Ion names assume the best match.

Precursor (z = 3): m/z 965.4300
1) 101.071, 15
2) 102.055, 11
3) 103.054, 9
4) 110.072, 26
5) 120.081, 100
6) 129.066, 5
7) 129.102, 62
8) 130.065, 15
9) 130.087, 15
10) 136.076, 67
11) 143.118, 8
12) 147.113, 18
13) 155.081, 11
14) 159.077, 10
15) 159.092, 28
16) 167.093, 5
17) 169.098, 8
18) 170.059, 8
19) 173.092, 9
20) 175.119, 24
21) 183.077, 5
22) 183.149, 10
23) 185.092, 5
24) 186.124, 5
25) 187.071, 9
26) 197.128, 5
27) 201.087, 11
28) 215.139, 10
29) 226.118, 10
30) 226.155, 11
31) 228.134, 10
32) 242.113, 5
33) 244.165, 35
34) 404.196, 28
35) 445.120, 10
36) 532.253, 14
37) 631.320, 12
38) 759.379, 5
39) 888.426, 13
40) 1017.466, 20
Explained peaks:
- y1 +K, 147.113
- y2 +P, 244.165
- y3 +C(cam), 404.196
- y4 +Q, 532.253
- y5 +V, 631.320
- y6 +Q, 759.379
- y7 +E, 888.426
- y8 +E, 1017.466
- b2 +EA, 201.087
- y1-H2O, 129.102
- y1-NH3, 130.087
- y2-H2O, 226.155
- b2-H2O, 183.077
- a1, 102.055
- a2, 173.092
- internal-GE-CO, 159.077
- internal-GE, 187.071
- internal-LT-H2O, 197.128
- internal-LT, 215.139
- internal-QV, 228.134
- Q immonium, 101.071
- F immonium, 120.081
- Y immonium, 136.076
- W immonium, 159.092
Putative peptide: EALTKDM(ox)EYFFGENWEEQVQC(cam)PK - highly likely, 90%
Elemental formula: C128H184N30O43S2 | Error: +3.7 ppm | Explained intensity: 76% | Backbone bonds with an ion: 9 of 22 | From protein: Heme oxygenase 2 (HMOX2, P30519) | Observed mass: 2893.268 Da | Residues whose order the peaks leave open: E1-A2, L3-W15

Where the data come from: The biological material was derived from Homo sapiens. Sample conditions: strain: HUVEC (primary human umbilical vein endothelial cells); material: endothelial cells; extract: cytoplasmic protein fraction; treatment: untreated control; method: Q Exactive, data-dependent acquisition, label-free. For digestion, trypsin was used. Fragmentation technique: HCD.